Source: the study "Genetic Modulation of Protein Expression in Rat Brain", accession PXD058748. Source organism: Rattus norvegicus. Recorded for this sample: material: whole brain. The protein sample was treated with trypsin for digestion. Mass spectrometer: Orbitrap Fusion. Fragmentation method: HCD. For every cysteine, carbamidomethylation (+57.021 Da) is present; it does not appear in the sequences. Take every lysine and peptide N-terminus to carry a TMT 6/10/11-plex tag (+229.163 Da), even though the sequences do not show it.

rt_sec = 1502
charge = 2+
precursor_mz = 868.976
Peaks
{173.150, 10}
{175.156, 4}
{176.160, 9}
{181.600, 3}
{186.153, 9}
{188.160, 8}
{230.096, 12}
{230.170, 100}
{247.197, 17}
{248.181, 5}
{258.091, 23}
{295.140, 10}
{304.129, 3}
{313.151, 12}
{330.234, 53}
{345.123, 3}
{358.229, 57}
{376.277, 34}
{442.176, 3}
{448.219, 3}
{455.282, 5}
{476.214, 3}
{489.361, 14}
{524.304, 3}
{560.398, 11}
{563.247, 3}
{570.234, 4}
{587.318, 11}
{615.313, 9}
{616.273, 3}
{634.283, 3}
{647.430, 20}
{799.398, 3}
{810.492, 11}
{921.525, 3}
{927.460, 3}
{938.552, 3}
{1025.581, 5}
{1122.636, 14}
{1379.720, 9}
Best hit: QPCPSQYSAIK (secure)
Modifications: only the fixed ones; Formula: C71[13C]8H127N17[15N]2O22S; Calculated monoisotopic mass: 1735.9333 Da; Share of listed intensity explained: 85%; Bonds covered: 10 of 10
Fragment assignments:
376.28  y1
489.36  y2
560.40  y3
647.43  y4
810.49  y5
938.55  y6
1025.58  y7
1122.64  y8
1379.72  y10
358.23  b1
455.28  b2
615.31  b3
799.40  b5
927.46  b6
921.53  y6-NH3
330.23  a1
587.32  a3
230.10  int PC-CO
258.09  int PC
295.14  int PSQ-H2O
313.15  int PSQ
345.12  int CPS
442.18  int PCPS
476.21  int PSQY
563.25  int PSQYS
570.23  int PCPSQ
634.28  int PSQYSA
230.17  cleaved tag